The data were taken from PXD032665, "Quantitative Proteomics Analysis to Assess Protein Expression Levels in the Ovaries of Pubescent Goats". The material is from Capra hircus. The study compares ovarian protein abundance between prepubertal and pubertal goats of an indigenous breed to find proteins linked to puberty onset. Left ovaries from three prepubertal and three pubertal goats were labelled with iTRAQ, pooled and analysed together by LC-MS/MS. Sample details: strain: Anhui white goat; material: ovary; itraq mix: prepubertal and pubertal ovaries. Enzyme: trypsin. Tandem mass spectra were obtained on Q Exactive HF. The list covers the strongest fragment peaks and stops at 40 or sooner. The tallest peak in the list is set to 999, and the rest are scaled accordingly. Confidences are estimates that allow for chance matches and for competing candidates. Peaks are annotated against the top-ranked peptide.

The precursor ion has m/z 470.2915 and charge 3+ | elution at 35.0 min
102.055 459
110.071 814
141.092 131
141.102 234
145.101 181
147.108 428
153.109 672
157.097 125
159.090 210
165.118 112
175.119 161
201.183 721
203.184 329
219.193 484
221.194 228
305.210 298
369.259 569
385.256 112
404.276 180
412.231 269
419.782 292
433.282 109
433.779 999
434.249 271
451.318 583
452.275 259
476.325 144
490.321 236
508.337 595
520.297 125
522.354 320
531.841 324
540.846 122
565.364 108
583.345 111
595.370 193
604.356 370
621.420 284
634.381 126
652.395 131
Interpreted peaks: 451.318 y1 +K[+304.2054], 508.337 y2 +G, 595.370 y3 +S, 434.249 b1 +[+304.2054]-E, 604.356 b3 +LG, 102.055 imm E, 305.210 whole tag
Proposed peptide: [+304.2054]-ELGLPSGK[+304.2054], confident, 98%
Chemical formula: C49[13C]14H109N15[15N]2O18 | Monoisotopic mass: 1407.8547 Da | Precursor mass error: -1.4 ppm | Explained intensity: 22% | Bond coverage: 5 of 7 | Neutral mass: 1407.853 Da | Order taken from the database: L2-G3, L4-P5